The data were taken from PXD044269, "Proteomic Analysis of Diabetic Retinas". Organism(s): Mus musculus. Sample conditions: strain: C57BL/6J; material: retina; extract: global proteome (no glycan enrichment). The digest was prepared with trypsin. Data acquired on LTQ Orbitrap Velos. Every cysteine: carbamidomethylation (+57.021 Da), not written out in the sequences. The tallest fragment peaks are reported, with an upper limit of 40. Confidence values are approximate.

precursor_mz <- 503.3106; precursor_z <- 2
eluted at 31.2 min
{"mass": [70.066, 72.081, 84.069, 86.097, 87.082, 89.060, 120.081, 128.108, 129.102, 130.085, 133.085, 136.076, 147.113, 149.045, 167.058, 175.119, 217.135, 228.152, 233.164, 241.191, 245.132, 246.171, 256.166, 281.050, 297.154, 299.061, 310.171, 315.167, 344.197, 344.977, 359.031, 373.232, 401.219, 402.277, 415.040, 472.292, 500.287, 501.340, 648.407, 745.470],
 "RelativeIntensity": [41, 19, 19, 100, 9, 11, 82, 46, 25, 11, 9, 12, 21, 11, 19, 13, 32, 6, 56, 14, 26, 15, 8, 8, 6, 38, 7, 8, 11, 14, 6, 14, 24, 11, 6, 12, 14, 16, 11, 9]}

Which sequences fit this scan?
FIPFVGVVK
Est. probability: 99%

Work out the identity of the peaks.
147.11 → y1+
402.28 → y4+
501.34 → y5+
648.41 → y6+
745.47 → y7+
373.23 → y7++
129.10 → y1-H2O+
130.09 → y1-NH3+
233.16 → a2+
256.17 → internal-VGV
344.20 → internal-PFV
401.22 → internal-PFVG
500.29 → internal-PFVGV
70.07 → P immonium
72.08 → V immonium
86.10 → L/I immonium
120.08 → F immonium

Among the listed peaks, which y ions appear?
y1, y4, y5, y6 and y7.

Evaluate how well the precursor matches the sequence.
Calc. m/z 503.3102, error +0.8 ppm.